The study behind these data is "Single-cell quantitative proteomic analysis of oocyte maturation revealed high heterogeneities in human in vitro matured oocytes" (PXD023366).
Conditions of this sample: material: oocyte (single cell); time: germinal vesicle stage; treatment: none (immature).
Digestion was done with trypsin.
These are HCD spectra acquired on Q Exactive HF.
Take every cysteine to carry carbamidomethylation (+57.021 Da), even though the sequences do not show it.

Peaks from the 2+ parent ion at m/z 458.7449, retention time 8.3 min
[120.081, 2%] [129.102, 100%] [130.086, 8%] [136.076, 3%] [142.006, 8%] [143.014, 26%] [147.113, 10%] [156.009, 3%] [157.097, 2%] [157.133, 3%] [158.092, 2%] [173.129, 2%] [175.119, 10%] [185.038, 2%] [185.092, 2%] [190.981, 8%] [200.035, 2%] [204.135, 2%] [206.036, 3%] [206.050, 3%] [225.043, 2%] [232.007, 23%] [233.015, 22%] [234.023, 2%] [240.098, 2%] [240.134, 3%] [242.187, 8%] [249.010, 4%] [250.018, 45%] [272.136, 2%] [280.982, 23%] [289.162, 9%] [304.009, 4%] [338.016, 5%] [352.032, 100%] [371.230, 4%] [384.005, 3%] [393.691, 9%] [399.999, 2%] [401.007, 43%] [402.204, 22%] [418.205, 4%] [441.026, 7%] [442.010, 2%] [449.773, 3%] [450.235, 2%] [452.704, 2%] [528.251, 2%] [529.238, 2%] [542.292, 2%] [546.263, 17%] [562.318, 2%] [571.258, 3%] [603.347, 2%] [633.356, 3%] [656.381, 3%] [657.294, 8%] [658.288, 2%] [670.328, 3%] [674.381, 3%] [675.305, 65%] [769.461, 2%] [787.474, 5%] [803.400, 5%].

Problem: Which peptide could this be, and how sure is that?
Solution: LKEQENR (confidence 0.99)

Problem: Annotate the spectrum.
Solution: 158.09 = y1-NH3; 175.12 = y1; 242.19 = b2; 272.14 = y2-NH3; 289.16 = y2; 371.23 = b3; 393.69 = y6-NH3++; 402.20 = y6++; 418.21 = y3; 450.24 = precursor-NH3++; 528.25 = y4-H2O; 529.24 = y4-NH3; 546.26 = y4; 657.29 = y5-H2O; 675.31 = y5; 803.40 = y6

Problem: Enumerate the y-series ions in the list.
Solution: y1, y2, y3, y4, y5 and y6.

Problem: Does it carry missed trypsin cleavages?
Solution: Missed cleavage count: 1; located after K2.

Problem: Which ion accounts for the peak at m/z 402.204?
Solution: Ion: y6++. m/z: 402.204. Corresponds to the last 6 residues (KEQENR), charge 2+.